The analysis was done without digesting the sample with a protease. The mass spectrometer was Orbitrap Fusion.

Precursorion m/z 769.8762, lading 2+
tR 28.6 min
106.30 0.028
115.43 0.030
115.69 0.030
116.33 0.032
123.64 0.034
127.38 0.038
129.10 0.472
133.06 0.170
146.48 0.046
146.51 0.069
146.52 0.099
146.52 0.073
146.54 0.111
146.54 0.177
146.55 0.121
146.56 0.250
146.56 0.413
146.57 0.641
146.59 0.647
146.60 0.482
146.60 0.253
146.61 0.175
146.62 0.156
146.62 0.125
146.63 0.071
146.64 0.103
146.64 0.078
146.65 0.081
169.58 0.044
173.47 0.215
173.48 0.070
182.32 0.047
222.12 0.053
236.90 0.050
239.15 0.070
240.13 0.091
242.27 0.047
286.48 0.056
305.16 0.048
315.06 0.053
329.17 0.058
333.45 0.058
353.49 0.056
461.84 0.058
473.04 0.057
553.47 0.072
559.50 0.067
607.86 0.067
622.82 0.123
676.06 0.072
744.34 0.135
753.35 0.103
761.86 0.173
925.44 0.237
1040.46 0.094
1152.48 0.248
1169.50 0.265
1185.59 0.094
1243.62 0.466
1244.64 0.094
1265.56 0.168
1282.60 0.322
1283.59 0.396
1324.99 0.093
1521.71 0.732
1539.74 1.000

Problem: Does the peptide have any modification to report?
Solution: No, nothing to report.

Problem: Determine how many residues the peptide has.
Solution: A total of 13 residues.

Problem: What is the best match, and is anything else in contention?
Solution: KQLEDGRTLSDYN - confident

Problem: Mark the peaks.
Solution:
m/z 133.06: y1
m/z 239.15: b2-H2O
m/z 240.13: b2-NH3
m/z 925.44: y8
m/z 1040.46: y9
m/z 1152.48: y10-NH3
m/z 1169.50: y10
m/z 1243.62: b11
m/z 1265.56: y11-NH3
m/z 1282.60: y11